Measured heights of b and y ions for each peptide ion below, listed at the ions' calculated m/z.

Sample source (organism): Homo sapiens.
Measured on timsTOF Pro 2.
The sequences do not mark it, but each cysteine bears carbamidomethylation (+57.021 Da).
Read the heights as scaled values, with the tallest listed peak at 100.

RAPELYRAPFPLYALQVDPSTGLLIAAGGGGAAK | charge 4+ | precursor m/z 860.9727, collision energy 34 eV
403.230 31 y5
460.251 40 y6
517.273 30 y7
588.310 42 y8
601.327 30 b10++
659.347 81 y9
670.880 100 y16++
706.396 35 b12++
728.394 30 y17++
730.388 33 b6
772.431 60 y10
787.928 47 b13++
823.446 75 b14++
879.988 50 b15++
885.515 53 y11
886.489 17 b7
944.017 69 b16++
993.552 48 b17++
1051.065 79 b18++
1055.621 47 y13
1143.108 8 b20++
1193.631 28 b21++
1222.142 42 b22++
1243.700 19 y15
1278.684 48 b23++
1335.226 32 b24++
1340.753 43 y16
1427.287 58 b26++

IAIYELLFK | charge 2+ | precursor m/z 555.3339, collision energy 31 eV
294.181 25 y2
298.213 28 b3
407.265 70 y3
461.276 28 b4
520.349 79 y4
590.318 42 b5
649.392 72 y5
703.403 36 b6
812.455 76 y6
925.539 100 y7
996.576 66 y8

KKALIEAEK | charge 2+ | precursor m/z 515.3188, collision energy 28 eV
328.234 22 b3
347.193 25 y3
441.318 11 b4
476.235 52 y4
554.402 13 b5
589.319 80 y5
683.445 22 b6
702.403 15 y6
754.482 39 b7
773.440 100 y7
883.525 32 b8
901.535 60 y8

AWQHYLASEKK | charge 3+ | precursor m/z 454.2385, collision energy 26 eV
275.208 18 y2
488.267 21 y8++
491.282 15 y4
523.241 8 b4
552.296 31 y9++
562.320 100 y5
645.336 25 y10++
675.404 12 y6
686.305 3 b5
799.389 23 b6
838.467 21 y7
975.526 17 y8

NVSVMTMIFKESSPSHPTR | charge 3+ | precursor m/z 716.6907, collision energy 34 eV
214.119 7 b2
276.167 19 y2
301.151 24 b3
373.219 36 y3
400.219 19 b4
499.239 32 y9++
510.278 17 y4
597.310 19 y5
632.307 34 b6
636.820 35 y11++
693.362 42 y12++
694.363 76 y6
758.882 41 y13++
763.348 19 b7
781.395 30 y7
809.406 30 y14++
868.427 30 y8
874.927 63 y15++
876.432 12 b8
924.461 38 y16++
967.977 100 y17++
997.470 26 y9
1017.511 19 y18++
1023.500 32 b9
1125.565 10 y10
1272.633 18 y11
1385.717 17 y12
1617.805 7 y14

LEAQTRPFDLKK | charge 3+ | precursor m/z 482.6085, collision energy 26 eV
243.134 28 b2
275.208 43 y2
388.292 22 y3
452.274 27 y7++
502.798 23 y8++
503.319 42 y4
566.827 31 y9++
602.346 100 y10++
650.356 14 b11++
650.387 31 y5
666.867 85 y11++
747.440 28 y6
903.541 10 y7
1004.589 17 y8
1058.526 31 b9
1132.647 12 y9